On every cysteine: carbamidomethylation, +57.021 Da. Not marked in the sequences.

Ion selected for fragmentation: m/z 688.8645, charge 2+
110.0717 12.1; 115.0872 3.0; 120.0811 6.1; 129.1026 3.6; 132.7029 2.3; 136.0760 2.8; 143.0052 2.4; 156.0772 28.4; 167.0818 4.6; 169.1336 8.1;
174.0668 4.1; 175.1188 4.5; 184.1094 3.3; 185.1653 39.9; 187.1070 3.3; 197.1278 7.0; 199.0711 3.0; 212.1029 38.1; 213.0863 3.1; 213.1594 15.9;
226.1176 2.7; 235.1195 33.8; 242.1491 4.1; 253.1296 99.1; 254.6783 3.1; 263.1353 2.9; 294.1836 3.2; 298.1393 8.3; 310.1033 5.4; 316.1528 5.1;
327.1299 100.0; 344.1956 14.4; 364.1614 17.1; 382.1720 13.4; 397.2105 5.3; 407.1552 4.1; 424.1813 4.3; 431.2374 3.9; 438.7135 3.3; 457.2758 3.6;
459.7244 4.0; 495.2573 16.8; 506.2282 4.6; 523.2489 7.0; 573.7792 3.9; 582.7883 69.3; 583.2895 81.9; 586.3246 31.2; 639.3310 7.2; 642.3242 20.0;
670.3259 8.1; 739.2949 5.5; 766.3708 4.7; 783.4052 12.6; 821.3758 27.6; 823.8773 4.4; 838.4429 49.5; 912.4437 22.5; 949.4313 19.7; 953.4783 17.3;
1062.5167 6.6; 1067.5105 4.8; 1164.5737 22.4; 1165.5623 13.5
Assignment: VLPNDPVFLEPH
Match confidence: 99%
Other possibilities: none in contention
PTMs: none; Precursor mass error: +0.6 ppm; Share of listed intensity explained: 78%; Observed mass: 1375.714 Da
Annotated peaks: 110.0717 is immonium H; 120.0811 is immonium F; 156.0772 is y1; 169.1336 is internal PV-28; 184.1094 is internal PN-28; 185.1653 is a2; 197.1278 is internal PV; 212.1029 is internal PN; 213.0863 is internal DP; 213.1594 is b2; 235.1195 is y2-18; 253.1296 is y2; 327.1299 is internal PND; 344.1956 is internal PVF; 364.1614 is y3-18; 382.1720 is y3; 424.1813 is internal PNDP; 495.2573 is y4; 523.2489 is internal PNDPV; 573.7792 is y10-18(2+); 582.7883 is y10(2+); 583.2895 is y10(2+) M+1; 586.3246 is internal PVFLE; 639.3310 is y11(2+); 642.3242 is y5; 838.4429 is y7; 953.4783 is y8; 1067.5105 is y9; 1164.5737 is y10

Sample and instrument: Organism(s): Homo sapiens. The technique used to fragment the peptides was HCD.